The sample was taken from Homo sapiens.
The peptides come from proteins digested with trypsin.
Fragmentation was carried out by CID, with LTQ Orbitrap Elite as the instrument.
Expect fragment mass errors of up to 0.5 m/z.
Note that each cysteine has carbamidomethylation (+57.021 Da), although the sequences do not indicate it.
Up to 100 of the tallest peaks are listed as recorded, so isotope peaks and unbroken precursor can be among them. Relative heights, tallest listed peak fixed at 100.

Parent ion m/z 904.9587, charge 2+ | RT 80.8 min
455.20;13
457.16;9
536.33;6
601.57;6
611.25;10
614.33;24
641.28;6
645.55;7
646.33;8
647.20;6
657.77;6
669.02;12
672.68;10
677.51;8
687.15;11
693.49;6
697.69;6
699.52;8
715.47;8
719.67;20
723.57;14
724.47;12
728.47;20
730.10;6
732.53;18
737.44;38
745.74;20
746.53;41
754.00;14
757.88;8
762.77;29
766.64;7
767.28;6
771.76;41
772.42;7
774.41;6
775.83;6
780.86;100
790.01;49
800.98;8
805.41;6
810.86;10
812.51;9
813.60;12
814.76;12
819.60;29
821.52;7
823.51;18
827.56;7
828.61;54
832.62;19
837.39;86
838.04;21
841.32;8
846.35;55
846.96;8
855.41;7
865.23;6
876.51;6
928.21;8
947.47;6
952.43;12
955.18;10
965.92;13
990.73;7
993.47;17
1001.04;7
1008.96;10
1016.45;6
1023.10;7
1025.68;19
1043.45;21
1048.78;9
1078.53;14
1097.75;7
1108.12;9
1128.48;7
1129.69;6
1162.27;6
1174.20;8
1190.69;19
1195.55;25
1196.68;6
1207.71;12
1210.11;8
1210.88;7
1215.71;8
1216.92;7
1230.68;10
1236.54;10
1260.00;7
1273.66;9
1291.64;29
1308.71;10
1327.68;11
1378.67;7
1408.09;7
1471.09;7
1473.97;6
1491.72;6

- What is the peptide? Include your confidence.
  EFSHLGKEDFTSLSLV
Confidence: near certain, 99%

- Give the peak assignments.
  - 766.64: y7
- 1195.55: y11
- 1308.71: y12 +L
- 723.57: y13++ +H
- 614.33: b5
- 1043.45: b9
- 1190.69: b10 +F
- 1291.64: b11 +T
- 1378.67: b12 +S
- 1491.72: b13 +L
- 746.53: b13++
- 790.01: b14++ +S
- 846.35: b15++ +L
- 1273.66: b11-H2O
- 1196.68: y11 isotope